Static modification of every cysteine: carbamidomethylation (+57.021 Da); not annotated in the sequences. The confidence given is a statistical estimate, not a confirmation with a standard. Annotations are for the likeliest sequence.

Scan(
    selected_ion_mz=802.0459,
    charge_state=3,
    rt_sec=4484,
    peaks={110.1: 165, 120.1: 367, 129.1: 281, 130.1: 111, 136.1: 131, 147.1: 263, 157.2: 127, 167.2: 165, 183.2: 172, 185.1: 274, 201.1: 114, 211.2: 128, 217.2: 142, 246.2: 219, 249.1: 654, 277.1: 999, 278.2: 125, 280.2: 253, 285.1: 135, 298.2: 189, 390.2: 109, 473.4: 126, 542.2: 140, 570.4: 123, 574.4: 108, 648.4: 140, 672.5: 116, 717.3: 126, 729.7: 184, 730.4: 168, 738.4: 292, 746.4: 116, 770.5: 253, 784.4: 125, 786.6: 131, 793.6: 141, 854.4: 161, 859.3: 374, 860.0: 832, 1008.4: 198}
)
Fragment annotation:
147.1: y1 +K
570.4: y4 +FYI
746.4: y12++
859.3: y14++ +PE
1008.4: y17++ +PSI
672.5: y17+++
277.1: b2 +FE
390.2: b3 +L
574.4: b5 +PS
784.4: b7 +IP
129.1: y1-H2O
249.1: a2
110.1: Imm-H
120.1: Imm-F
136.1: Imm-Y
Possible identities: {"FELPSIPENCGHNAHMFYIK": "90%"}
Chemical formula: C109H158N28O30S2 | Monoisotopic mass: 2403.1140 Da | Error: +0.8 ppm | Share of listed intensity explained: 46% | Neutral mass: 2403.116 Da | Stretches of unproven order: F1-E2, P4-S5, N9-M16, F17-I19

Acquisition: Organism: Salmonella phage SPN3US. Conditions of this sample: material: cells; medium: M9CA medium with glucose. Proteins were cut into peptides with trypsin. The experiment used Orbitrap Fusion Lumos as its mass spectrometer. Fragment tolerance: 0.5 m/z.